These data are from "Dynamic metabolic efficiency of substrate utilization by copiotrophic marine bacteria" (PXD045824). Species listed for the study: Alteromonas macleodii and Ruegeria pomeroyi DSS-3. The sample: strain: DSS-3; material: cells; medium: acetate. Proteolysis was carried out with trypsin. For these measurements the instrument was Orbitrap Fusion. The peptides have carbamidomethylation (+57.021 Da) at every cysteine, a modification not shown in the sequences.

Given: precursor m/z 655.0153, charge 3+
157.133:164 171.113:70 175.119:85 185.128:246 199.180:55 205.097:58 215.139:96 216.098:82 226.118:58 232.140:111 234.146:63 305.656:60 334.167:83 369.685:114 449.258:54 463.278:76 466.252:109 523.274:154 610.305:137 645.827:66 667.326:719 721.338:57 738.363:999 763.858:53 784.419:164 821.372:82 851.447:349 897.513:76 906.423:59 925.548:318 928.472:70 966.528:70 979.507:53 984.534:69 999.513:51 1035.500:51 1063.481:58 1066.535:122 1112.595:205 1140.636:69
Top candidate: IAADKGLDLSQIAGSGPHGR
Confidence: 99%
Mods: none
Molecular formula: C83H139N27O28
Theoretical neutral mass: 1962.0283 Da
Mass error: -2.1 ppm
Share of listed intensity explained: 76%
Bonds covered: 12 of 19
From protein: Acetyltransferase component of pyruvate dehydrogenase complex (pdhC, Q5LR87)
Location: 141-160
Measured neutral mass: 1962.024 Da
Matched peaks:
mz,ion
738.363,y8
667.326,y7
851.447,y9
185.128,b2
1112.595,b11
157.133,a2
784.419,b8
523.274,y5
610.305,y6
1066.535,y11
369.685,y8(2+)
232.140,y2
466.252,y4
175.119,y1
334.167,y7(2+)
216.098,internal SQ
966.528,b10-18
171.113,internal GL
984.534,b10
305.656,y6(2+)
721.338,y8-17
449.258,b9(2+)
979.507,y10